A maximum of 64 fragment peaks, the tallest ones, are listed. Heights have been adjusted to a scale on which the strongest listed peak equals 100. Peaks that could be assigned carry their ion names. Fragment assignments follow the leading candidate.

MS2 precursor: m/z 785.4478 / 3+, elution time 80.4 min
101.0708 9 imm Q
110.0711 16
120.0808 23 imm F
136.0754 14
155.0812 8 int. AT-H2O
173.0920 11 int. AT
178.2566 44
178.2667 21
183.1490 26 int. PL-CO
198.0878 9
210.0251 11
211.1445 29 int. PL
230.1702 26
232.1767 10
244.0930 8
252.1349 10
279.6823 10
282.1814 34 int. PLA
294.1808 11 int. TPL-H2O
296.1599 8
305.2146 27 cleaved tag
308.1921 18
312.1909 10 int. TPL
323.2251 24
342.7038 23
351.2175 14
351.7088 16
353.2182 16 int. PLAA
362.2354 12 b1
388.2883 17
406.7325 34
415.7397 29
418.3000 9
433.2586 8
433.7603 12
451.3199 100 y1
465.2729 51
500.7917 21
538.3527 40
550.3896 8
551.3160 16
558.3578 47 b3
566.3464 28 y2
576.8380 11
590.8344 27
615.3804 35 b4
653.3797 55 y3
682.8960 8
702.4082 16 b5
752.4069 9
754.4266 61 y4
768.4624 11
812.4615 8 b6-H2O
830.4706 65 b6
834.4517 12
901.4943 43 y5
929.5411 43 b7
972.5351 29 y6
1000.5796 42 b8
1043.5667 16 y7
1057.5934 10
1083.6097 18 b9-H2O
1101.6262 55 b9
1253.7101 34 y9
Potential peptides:
1. [+304.2071]-GPVGSQVATPLAAFTSDK[+304.2071] [99%]
Modifications: a TMTpro tag on the N-terminus and a TMTpro tag on K18 | Molecular formula: C93[13C]14H174N22[15N]4O32 | Calculated monoisotopic mass: 2353.3139 Da | Mass error: +3.3 ppm | Share of listed intensity explained: 60% | Bond coverage: 15 of 17 | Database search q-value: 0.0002 | Measured neutral mass: 2353.322 Da

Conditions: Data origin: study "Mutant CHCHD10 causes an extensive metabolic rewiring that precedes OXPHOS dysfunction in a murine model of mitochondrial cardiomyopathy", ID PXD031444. Derived from Mus musculus. The sample: material: heart. Digest: trypsin. Spectra were recorded on Orbitrap Fusion Lumos using HCD fragmentation.